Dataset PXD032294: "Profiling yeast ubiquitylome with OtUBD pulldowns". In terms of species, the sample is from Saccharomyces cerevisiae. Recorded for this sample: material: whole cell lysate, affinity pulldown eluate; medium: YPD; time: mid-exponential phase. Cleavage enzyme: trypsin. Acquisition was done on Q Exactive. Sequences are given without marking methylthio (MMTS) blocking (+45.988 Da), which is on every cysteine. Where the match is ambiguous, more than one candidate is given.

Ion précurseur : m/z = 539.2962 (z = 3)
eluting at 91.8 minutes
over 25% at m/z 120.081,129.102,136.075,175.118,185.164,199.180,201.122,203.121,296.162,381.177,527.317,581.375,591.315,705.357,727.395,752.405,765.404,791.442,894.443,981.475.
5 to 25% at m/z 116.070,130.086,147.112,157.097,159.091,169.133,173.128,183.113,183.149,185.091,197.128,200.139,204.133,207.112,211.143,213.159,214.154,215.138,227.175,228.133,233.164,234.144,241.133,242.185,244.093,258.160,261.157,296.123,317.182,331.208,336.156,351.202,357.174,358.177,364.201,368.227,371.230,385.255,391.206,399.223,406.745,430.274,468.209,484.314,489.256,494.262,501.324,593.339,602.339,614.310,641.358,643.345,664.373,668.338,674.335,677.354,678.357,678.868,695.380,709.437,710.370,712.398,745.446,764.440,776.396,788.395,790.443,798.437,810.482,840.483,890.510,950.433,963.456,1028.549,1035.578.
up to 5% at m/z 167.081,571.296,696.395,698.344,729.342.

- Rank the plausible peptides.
  LKELQDIANPIM[+15.9949]SK (prob. 99%)

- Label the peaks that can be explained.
  129.102 is y1-H2O, 130.086 is y1-NH3, 147.112 is y1, 234.144 is y2, 242.185 is b2, 296.162 is y5^2, 317.182 is y3-CH4SO, 357.174 is internal LQD, 358.177 is internal PIM[+15.9949], 364.201 is b6^2, 371.230 is b3, 381.177 is y3, 484.314 is b4, 494.262 is y4, 527.317 is y5-CH4SO, 591.315 is y5, 641.358 is y6-CH4SO, 705.357 is y6, 710.370 is b6-NH3, 712.398 is y7-CH4SO, 727.395 is b6, 776.396 is y7, 840.483 is b7

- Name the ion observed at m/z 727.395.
  The peak at m/z 727.395 belongs to b6, i.e. the first 6 residues (LKELQD), charge 1+.